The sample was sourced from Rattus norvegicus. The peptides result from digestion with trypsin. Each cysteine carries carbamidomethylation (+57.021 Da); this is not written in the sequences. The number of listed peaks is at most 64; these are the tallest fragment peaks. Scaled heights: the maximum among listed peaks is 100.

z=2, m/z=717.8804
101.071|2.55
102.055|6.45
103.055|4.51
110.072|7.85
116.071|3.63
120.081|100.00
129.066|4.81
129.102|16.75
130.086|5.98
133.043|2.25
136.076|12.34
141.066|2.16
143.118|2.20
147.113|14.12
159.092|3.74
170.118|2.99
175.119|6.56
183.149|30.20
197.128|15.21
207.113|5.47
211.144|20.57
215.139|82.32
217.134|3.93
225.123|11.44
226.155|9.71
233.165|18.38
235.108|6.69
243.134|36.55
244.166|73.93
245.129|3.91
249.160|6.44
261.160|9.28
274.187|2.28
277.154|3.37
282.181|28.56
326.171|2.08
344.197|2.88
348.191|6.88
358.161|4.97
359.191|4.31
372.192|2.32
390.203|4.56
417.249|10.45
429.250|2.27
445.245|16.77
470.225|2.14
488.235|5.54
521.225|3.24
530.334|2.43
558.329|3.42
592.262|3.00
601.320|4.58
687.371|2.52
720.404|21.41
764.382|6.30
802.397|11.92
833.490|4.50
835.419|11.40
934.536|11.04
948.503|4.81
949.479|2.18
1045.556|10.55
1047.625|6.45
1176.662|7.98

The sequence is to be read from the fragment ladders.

A neutral mass of 1433.746 Da follows from the precursor at m/z 717.8804 with charge 2+.

We read the y series from the C-terminus, starting from water plus a proton (19.018):
y1 147.113: +128.095 = K
y2 244.166: +97.053 = P
y3 359.191: +115.025 = D
y4 488.235: +129.044 = E
y5 601.320: +113.085 = L/I
y6 764.382: +163.062 = Y
y7 835.419: +71.037 = A
y8 948.503: +113.084 = L/I
y9 1045.556: +97.053 = P
From the final y ion to the full peptide (MH+): 389.20 = an unassigned stretch

The b-ion series, read from the N-terminus, with a start of 1.007 (one proton):
b2 243.134: +242.127 = possibly E + L/I, or K + N
b3 390.203: +147.069 = F

So far the sequence reads (242.127 Da)FPLAYLEDPK, with masses in place of the unread parts. L = Leu or Ile.

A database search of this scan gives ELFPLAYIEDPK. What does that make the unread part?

Gap 242.127 -> EL (242.127)
Total: 1433.744 Da calculated, 1433.746 Da from the precursor.

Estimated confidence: very high
Fragment assignments: 120.08 (imm. F); 215.14 (a2); 244.17 (y2); 243.13 (b2); 183.15 (internal-PL-CO); 282.18 (internal-PLA); 211.14 (internal-PL); 233.17 (internal-LF-CO); 445.25 (internal-PLAY); 129.10 (y1-H2O); 147.11 (y1); 136.08 (imm. Y); 225.12 (b2-H2O); 835.42 (y7); 1045.56 (y9); 226.16 (y2-H2O); 261.16 (internal-LF); 348.19 (internal-LAY); 235.11 (internal-AY); 102.06 (a1); 249.16 (internal-YI-CO); 764.38 (y6); 130.09 (y1-NH3); 488.24 (y4); 207.11 (internal-AY-CO); 358.16 (internal-IED); 948.50 (y8); 601.32 (y5); 390.20 (b3); 359.19 (y3); 217.13 (internal-FP-CO); 245.13 (internal-FP); 558.33 (internal-PLAYI); 277.15 (internal-YI); 521.23 (internal-YIED); 687.37 (internal-PLAYIE); 372.19 (b3-H2O); 429.25 (internal-FPLA); 470.23 (y4-H2O)